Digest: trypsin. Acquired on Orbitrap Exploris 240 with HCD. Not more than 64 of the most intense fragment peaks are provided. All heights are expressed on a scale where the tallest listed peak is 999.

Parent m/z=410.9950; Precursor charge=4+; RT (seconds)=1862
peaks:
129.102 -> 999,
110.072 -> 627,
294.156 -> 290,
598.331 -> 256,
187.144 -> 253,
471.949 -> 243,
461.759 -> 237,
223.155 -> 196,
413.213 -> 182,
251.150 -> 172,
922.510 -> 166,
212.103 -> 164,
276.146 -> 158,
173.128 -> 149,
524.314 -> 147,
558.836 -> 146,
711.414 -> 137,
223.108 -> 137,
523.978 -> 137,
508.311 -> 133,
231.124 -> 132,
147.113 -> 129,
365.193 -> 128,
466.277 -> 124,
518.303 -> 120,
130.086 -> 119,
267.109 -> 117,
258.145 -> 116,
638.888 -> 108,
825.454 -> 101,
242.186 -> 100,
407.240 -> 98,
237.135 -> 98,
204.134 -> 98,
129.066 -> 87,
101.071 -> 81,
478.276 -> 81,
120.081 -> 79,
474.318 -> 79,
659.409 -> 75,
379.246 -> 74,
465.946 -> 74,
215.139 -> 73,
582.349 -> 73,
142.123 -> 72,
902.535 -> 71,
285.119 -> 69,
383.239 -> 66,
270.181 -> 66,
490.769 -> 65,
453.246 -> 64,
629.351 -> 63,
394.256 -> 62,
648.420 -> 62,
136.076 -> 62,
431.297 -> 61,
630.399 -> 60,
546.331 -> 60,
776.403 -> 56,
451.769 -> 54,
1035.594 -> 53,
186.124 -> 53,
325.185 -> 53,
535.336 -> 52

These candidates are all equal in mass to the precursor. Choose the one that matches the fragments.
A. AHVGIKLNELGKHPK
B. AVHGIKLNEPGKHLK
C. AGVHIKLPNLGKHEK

C fits best. Compare the matched b and y ions: 10 for A, 10 for B and 16 for C.

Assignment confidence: near certain, 99%
What each peak is: 101.071: a2, 110.072: immonium H, 129.066: b2, 129.102: y1-H2O, 130.086: y1-NH3, 147.113: y1, 258.145: y2-H2O, 294.156: GVH internal, 325.185: LPN internal, 365.193: b4, 379.246: HIK internal, 407.240: GVHI internal, 413.213: y3, 453.246: y8-NH3++, 461.759: y8++, 471.949: y12+++, 478.276: b5, 518.303: y9++, 523.978: y14+++, 524.314: y14+++ iso1, 582.349: y10++, 598.331: y5, 638.888: y11++, 711.414: y6, 825.454: y7, 922.510: y8, 1035.594: y9